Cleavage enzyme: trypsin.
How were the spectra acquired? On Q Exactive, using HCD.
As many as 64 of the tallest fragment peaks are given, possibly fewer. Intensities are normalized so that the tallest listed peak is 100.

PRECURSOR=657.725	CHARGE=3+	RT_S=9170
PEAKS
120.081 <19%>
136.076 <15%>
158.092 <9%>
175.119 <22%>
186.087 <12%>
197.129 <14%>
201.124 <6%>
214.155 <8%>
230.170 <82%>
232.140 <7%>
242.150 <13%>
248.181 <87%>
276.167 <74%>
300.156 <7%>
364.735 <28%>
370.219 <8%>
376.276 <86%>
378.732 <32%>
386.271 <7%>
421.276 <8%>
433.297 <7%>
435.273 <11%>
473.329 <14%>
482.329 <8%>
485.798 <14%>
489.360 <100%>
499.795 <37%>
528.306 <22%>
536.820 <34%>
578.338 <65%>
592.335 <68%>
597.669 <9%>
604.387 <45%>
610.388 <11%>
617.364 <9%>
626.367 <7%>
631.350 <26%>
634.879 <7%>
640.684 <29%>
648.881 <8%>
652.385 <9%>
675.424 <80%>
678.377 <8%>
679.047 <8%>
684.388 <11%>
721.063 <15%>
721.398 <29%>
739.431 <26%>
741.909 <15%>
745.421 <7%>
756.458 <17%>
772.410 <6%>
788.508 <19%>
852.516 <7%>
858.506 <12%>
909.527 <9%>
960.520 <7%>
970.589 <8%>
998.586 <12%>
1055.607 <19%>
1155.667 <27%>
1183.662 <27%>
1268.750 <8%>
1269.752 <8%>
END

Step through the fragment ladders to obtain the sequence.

The 3+ precursor at m/z 657.725 corresponds to a neutral mass of 1970.153 Da.

y ladder as read from the C-terminus, with water plus a proton (19.018) as the base:
y1 376.276: +357.258 = K(+229.16)
y2 489.360: +113.084 = L/I
y3 604.387: +115.027 = D
y4 675.424: +71.037 = A
y5 788.508: +113.084 = L/I
Delta (MH+ - last y): 1182.65 = an open gap

Reading the b ions from the N-terminus, with a proton (1.007) as the start:
b1 386.271: +385.264 = R with the terminal +229.16
b? 756.458: +370.187 = an open gap
b? 998.586: +242.128 = a gap (could be E + L/I, in either order)
b? 1055.607: +57.021 = G
b? 1183.662: +128.055 = Q

Together the steps give [TMT6plex]-R(370.187 Da)(242.128 Da)GQLADLK[TMT6plex], with each open stretch written as its mass. L is written for L/I.

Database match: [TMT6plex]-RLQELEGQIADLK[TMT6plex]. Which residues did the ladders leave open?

370.187 Da is LQE, whose residues add up to 370.185.
242.128 Da is LE, whose residues add up to 242.127.
Calculated mass 1970.157 Da; observed 1970.153 Da.

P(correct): 99%
Peak annotations:
376.276 → y(1)
489.360 → y(2)
604.387 → y(3)
675.424 → y(4)
788.508 → y(5)
386.271 → b(1)
756.458 → b(4)
378.732 → b(4)++
435.273 → b(5)++
998.586 → b(6)
499.795 → b(6)++
1055.607 → b(7)
528.306 → b(7)++
1183.662 → b(8)
592.335 → b(8)++
648.881 → b(9)++
741.909 → b(11)++
482.329 → b(2)-NH3
610.388 → b(3)-NH3
739.431 → b(4)-NH3
370.219 → b(4)-NH3++
852.516 → b(5)-NH3
970.589 → a(6)
1155.667 → a(8)
158.092 → internal-GQ-CO
186.087 → internal-GQ
214.155 → internal-LQ-CO
242.150 → internal-LQ
300.156 → internal-LEG
230.170 → whole tag